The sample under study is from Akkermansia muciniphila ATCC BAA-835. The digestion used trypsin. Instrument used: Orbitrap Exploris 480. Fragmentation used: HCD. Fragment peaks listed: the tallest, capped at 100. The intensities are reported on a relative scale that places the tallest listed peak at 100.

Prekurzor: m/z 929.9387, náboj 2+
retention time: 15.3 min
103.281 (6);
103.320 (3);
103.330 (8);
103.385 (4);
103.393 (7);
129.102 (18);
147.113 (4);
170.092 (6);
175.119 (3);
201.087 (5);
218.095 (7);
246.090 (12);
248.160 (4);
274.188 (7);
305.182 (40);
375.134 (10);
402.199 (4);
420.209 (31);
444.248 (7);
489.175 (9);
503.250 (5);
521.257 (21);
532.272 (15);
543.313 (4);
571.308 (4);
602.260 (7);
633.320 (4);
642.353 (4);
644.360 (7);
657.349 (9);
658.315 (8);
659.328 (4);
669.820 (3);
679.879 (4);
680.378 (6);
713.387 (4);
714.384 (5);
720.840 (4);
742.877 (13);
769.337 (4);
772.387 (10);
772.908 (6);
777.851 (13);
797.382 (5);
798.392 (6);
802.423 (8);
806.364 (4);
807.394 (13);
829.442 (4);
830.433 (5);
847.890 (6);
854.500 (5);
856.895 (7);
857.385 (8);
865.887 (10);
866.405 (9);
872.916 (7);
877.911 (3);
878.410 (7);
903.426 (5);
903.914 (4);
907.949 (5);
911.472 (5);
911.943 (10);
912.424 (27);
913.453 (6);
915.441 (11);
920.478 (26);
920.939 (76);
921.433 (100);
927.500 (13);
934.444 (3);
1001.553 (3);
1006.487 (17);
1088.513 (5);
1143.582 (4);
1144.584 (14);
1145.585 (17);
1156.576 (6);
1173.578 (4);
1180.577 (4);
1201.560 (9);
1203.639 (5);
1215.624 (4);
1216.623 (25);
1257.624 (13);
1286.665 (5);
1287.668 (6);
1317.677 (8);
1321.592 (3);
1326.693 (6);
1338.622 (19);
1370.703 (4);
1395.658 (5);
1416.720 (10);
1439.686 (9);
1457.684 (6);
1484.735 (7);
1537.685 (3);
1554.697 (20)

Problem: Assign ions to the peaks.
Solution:
mz,ion
129.102,y1-18
147.113,y1
218.095,a2
246.090,b2
248.160,y2
305.182,y3
375.134,b3
402.199,y4-18
420.209,y4
489.175,b4
503.250,y5-18
521.257,y5
602.260,b5
658.315,y6
669.820,b11^2
742.877,y13^2
769.337,b13-17^2
777.851,b13^2
798.392,y14-18^2
806.364,b14^2
807.394,y14^2
856.895,b15^2
872.916,y15^2
920.939,precursor-18^2
921.433,precursor-17^2
927.500,y8
1156.576,y10
1201.560,b10
1257.624,y11
1321.592,b11-17
1338.622,b11
1370.703,y12
1484.735,y13
1554.697,b13

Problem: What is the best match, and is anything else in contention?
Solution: NMENLTNDRLHTN[Deamidated]GTK
Match confidence: firm
Close rivals: none